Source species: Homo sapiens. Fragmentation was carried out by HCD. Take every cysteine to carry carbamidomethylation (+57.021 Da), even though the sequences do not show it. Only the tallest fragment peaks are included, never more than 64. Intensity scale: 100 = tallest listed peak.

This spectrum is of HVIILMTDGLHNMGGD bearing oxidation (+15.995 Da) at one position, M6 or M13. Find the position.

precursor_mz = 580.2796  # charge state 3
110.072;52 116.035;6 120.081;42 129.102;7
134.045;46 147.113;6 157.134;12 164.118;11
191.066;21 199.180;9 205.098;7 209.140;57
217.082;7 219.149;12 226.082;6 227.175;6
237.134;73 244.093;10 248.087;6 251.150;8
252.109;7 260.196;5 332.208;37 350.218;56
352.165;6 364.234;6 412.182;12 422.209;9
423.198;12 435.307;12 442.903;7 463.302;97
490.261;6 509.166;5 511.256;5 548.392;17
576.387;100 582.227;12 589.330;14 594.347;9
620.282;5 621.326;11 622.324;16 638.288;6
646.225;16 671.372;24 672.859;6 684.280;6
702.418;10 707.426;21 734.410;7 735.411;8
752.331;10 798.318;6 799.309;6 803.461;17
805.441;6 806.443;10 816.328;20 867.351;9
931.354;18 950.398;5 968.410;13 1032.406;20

When tested against b6 at 707.426, y8 at 816.328 and y10 at 1032.406, the placement at M13 holds and the placement at M6 does not. The location is M13: HVIILMTDGLHNM[Oxidation]GGD.

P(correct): 0.99
Assigned peaks: y1 (134.05) | y2 (191.07) | y3 (248.09) | y5 (509.17) | y6 (646.23) | y8 (816.33) | y9 (931.35) | y10 (1032.41) | y11 2+ (582.23) | b2 (237.13) | b3 (350.22) | b4 (463.30) | b5 (576.39) | b6 (707.43) | b12 2+ (672.86) | y1-H2O (116.04) | y8-CH4SO (752.33) | y8-H2O (798.32) | y8-NH3 (799.31) | y10-CH4SO (968.41) | b3-H2O (332.21) | a2 (209.14) | a4 (435.31) | a5 (548.39) | int. II-CO (199.18) | int. TD (217.08) | int. II (227.18) | int. LH (251.15) | int. HN (252.11) | int. DGLH (423.20) | imm. H (110.07)